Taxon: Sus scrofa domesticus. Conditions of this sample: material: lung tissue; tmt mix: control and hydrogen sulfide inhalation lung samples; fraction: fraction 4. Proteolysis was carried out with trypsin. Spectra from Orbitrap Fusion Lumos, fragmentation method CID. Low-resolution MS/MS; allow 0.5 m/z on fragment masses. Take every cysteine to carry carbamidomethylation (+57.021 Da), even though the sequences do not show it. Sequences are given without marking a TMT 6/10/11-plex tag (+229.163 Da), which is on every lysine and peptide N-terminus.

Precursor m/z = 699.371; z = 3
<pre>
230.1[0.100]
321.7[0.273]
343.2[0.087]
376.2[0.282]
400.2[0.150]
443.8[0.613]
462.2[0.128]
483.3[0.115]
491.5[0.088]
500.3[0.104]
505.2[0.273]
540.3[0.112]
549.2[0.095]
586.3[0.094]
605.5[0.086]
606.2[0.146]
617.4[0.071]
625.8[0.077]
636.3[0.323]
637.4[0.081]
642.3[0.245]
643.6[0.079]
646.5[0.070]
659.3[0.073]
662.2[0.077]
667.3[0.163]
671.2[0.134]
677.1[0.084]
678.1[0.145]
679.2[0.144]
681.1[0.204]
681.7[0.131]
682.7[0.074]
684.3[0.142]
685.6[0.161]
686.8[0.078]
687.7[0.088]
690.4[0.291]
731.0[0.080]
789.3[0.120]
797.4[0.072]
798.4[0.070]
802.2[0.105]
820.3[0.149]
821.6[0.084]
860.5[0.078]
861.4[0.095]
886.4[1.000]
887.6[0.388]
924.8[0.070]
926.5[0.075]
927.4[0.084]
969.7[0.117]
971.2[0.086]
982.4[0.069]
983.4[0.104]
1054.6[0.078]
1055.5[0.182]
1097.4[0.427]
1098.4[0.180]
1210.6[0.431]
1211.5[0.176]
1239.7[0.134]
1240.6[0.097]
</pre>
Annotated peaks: 376.2 [y1 +K], 505.2 [y2 +E], 642.3 [y3 +H], 321.7 [y3++], 789.3 [y4 +F], 886.4 [y5 +P], 443.8 [y5++], 500.3 [y6++ +I], 731.0 [y10++], 636.3 [b3 +GYW], 820.3 [b5 +PS], 983.4 [b6 +Y], 1097.4 [b7 +N], 549.2 [b7++], 1210.6 [b8 +I], 606.2 [b8++], 861.4 [b12++], 982.4 [y6-NH3], 483.3 [b6-H2O++], 540.3 [b7-H2O++], 637.4 [b3 isotope], 887.6 [y5 isotope], 1098.4 [b7 isotope], 1211.5 [b8 isotope]
Sequence: GYWPSYNIPFHEK (confident, 99%)
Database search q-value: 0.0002 | Protein: Phospholipase B-like (PLBD1, A0A8D1QID7) | Protein positions: 392-404 | Species: Sus scrofa | Observed mass: 2095.091 Da | Order taken from the database: G1-W3, P4-S5